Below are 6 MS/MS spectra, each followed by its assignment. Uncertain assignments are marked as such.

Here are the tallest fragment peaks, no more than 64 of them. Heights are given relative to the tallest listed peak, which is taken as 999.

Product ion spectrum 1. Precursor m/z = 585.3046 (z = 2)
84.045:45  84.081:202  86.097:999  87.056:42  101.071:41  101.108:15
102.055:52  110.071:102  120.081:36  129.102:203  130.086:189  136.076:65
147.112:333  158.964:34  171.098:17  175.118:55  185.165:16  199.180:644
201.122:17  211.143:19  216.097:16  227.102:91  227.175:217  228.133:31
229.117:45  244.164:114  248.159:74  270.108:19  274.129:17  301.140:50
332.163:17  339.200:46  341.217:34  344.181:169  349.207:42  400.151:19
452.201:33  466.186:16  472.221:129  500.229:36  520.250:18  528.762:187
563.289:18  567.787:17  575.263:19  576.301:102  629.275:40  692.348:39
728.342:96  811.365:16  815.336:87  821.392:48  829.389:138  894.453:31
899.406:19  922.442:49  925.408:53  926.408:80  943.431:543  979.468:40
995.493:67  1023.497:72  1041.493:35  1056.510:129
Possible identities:
- LLNTVEETTK and a sodium ion in place of a proton (+21.982 Da), position not fixed by the fragments (very likely)
Organism: Homo sapiens
Interpreted peaks: 86.097 (imm(L/I)), 199.180 (a2), 943.431 (y8), 147.112 (y1), 227.175 (b2), 129.102 (y1-H2O), 84.081 (imm(K-NH3)), 130.086 (y1-NH3), 528.762 (y9(2+)), 829.389 (y7), 472.221 (y8(2+)), 1056.510 (y9), 576.301 (precursor-H2O(2+)), 728.342 (y6), 926.408 (y8-NH3), 248.159 (y2), 1023.497 (b9), 995.493 (a9), 925.408 (y8-H2O), 102.055 (imm(E)), 922.442 (b8), 821.392 (b7), 229.117 (int. VE), 84.045 (imm(E-H2O)), 349.207 (y3), 87.056 (imm(N)), 629.275 (y5), 500.229 (y4), 341.217 (b3), 894.453 (a8), 228.133 (int. LN), 520.250 (y9-NH3(2+)), 201.122 (int. TV), 216.097 (int. NT), 101.108 (imm(K))

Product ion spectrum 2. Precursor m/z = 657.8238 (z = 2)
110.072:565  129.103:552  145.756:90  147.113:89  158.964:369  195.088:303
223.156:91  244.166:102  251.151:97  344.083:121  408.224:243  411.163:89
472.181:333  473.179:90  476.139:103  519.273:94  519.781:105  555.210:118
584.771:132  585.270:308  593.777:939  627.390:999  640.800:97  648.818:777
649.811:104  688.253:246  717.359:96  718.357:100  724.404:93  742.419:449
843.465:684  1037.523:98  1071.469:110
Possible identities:
- KC(mmts)GHTN(deam)NLRPK (near certain)
Precursor error: -0.2 ppm
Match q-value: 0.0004
Organism: Homo sapiens
Residues the ladder does not order: G3-H4, N7-R9
Interpreted peaks: 627.390 (y5), 593.777 (y10(2+)), 648.818 (precursor-H2O(2+)), 843.465 (y7), 110.072 (imm(H)), 129.103 (y1-H2O), 742.419 (y6), 472.181 (b4), 585.270 (y10-NH3(2+)), 195.088 (int. GH), 688.253 (b6), 584.771 (b10(2+)), 344.083 (int. C(mmts)GH), 555.210 (b5-H2O), 1071.469 (b9), 244.166 (y2), 519.273 (y9(2+)), 411.163 (int. GHTN(deam)), 147.113 (y1)

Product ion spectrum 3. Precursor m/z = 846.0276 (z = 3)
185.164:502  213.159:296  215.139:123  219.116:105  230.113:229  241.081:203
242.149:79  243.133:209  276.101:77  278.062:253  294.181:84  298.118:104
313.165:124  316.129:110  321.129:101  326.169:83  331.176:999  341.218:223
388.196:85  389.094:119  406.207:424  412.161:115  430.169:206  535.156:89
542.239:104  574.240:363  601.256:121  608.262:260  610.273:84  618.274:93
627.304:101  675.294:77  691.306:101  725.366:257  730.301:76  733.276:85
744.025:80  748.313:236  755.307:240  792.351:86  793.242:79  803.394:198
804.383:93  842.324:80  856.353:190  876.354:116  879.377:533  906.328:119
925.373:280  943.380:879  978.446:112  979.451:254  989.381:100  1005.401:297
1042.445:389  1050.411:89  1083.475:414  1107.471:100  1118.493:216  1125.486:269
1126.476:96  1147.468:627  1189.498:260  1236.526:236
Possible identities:
- VLQC(mmts)QEEELTQM(ox)VSTMSDGW(diox)K (toss-up)
- VLQC(mmts)QEEELTQM(ox)VSTM(diox)SDGWK (toss-up)
Too few site-determining ions to place the modification firmly.
Interpreted peaks (best match): 943.380 (y8), 185.164 (a2), 1042.445 (y9), 1005.401 (b8), 213.159 (b2), 925.373 (y8-H2O), 1125.486 (y10-CH4SO), 1189.498 (y10), 755.307 (y6), 341.218 (b3), 1118.493 (b9), 856.353 (y7), 601.256 (b5-NH3), 876.354 (b7), 618.274 (b5), 730.301 (b6-NH3)

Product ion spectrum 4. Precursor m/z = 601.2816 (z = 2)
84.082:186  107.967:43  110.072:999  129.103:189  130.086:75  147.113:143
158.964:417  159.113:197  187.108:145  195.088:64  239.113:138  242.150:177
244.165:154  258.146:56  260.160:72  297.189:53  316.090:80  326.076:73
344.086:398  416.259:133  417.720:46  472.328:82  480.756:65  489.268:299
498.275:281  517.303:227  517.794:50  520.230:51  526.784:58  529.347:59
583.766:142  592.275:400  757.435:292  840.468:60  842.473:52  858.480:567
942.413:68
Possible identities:
- C(mmts)GHTNNLRP(ox)K (likely)
Interpreted peaks: 110.072 (imm(H)), 858.480 (y7), 592.275 (precursor-H2O(2+)), 344.086 (b3), 489.268 (y8-H2O(2+)), 757.435 (y6), 498.275 (y8(2+)), 129.103 (y1-H2O), 84.082 (imm(K-NH3)), 242.150 (y2-H2O), 147.113 (y1), 239.113 (int. HT), 416.259 (y3), 316.090 (a3), 130.086 (y1-NH3), 326.076 (b3-H2O), 260.160 (y2), 942.413 (b8), 195.088 (int. GH), 840.468 (y7-H2O), 529.347 (y4), 526.784 (y9(2+))

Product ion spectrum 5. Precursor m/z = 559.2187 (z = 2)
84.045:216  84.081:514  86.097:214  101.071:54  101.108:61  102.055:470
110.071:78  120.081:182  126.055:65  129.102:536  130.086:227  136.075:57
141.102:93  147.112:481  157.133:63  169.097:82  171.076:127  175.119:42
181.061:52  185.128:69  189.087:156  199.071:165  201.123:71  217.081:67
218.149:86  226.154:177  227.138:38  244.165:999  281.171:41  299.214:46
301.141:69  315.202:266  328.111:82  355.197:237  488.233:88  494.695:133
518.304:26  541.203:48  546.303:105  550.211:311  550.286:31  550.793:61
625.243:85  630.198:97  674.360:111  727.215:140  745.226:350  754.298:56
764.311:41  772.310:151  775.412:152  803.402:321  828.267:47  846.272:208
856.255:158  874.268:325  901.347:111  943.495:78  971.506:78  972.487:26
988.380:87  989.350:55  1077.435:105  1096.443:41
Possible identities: unidentified

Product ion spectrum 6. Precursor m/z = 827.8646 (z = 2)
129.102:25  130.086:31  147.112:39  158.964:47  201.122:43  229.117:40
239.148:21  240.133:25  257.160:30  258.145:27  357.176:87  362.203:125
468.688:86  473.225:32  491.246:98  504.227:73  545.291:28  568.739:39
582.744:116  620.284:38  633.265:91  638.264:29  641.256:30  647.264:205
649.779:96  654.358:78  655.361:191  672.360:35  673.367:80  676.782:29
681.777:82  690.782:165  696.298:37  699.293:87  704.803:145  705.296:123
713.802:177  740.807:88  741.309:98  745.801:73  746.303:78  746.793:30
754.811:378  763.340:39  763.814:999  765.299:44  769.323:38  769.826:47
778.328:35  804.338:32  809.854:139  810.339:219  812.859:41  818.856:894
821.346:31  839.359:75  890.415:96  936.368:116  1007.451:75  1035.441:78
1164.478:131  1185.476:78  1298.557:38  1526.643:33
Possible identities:
- VEQLGAEGNVEESQK, carrying a calcium ion in place of two protons (+37.947 Da) at an undetermined site (very likely)
Organism: Homo sapiens
Interpreted peaks: 818.856 (precursor-H2O(2+)), 713.802 (y13(2+)), 704.803 (y13-H2O(2+)), 1164.478 (b11), 362.203 (y3), 705.296 (y13-NH3(2+)), 936.368 (b9), 491.246 (y4), 649.779 (y12(2+)), 890.415 (y8), 357.176 (b3), 1035.441 (b10), 1185.476 (y11), 769.826 (y14-NH3(2+)), 765.299 (b7), 201.122 (a2), 229.117 (b2), 147.112 (y1), 1298.557 (y12), 620.284 (y5), 769.323 (y14-H2O(2+)), 778.328 (y14(2+)), 130.086 (y1-NH3), 641.256 (y12-NH3(2+)), 257.160 (y2-H2O), 258.145 (y2-NH3), 129.102 (y1-H2O)

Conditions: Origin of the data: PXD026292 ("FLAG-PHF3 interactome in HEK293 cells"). Source organism: Homo sapiens. Recorded for this sample: strain: HEK293T; material: cells (anti-FLAG immunoprecipitate); treatment: empty vector control; time: 48 h after transfection; extract: glycine eluate, trypsin digest. The digesting enzyme was trypsin. Instrument = Q Exactive; fragmentation = HCD.